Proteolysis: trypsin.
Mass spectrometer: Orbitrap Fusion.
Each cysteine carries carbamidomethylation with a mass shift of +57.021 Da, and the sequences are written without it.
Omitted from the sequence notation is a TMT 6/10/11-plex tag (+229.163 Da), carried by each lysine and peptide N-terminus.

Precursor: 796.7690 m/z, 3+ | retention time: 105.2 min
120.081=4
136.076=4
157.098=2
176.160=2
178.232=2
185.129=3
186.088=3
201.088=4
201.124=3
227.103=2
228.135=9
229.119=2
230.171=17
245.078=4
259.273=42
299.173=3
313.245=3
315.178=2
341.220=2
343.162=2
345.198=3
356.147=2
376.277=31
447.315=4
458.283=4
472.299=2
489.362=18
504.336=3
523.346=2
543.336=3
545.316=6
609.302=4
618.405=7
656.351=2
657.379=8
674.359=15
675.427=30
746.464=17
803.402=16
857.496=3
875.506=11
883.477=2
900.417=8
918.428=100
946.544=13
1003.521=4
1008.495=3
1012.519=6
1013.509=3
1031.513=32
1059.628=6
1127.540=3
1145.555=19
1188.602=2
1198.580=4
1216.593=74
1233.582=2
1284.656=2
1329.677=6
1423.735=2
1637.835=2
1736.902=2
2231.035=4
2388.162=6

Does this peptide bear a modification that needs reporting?
Nope.

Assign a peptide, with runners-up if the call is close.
{"DLSEEDINALLAEAGELK": "99%"}

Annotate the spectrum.
ion	m/z
y(1)	376.277
y(2)	489.362
y(3)	618.405
y(4)	675.427
y(5)	746.464
y(6)	875.506
y(7)	946.544
y(8)	1059.628
b(1)	345.198
b(2)	458.283
b(3)	545.316
b(4)	674.359
b(5)	803.402
b(6)	918.428
b(7)	1031.513
b(8)	1145.555
b(9)	1216.593
b(10)	1329.677
y(6)-H2O	857.496
b(4)-H2O	656.351
b(6)-H2O	900.417
b(7)-H2O	1013.509
b(8)-H2O	1127.540
b(9)-H2O	1198.580
a(7)	1003.521
a(9)	1188.602
internal AL	185.129
internal NA	186.088
internal AE	201.088
internal LS	201.124
internal IN	228.135
internal DI	229.119
internal ED	245.078
internal INA	299.173
internal DIN	343.162
cleaved tag	230.171

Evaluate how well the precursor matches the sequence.
The calculated m/z comes out at 796.7685, for an error of +0.6 ppm.

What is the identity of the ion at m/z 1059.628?
The ion at m/z 1059.628 is y(8), corresponding to the last 8 residues (LAEAGELK), charge 1+.

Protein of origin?
Ornithine carbamoyltransferase (argF, P18186), residues 19 to 36.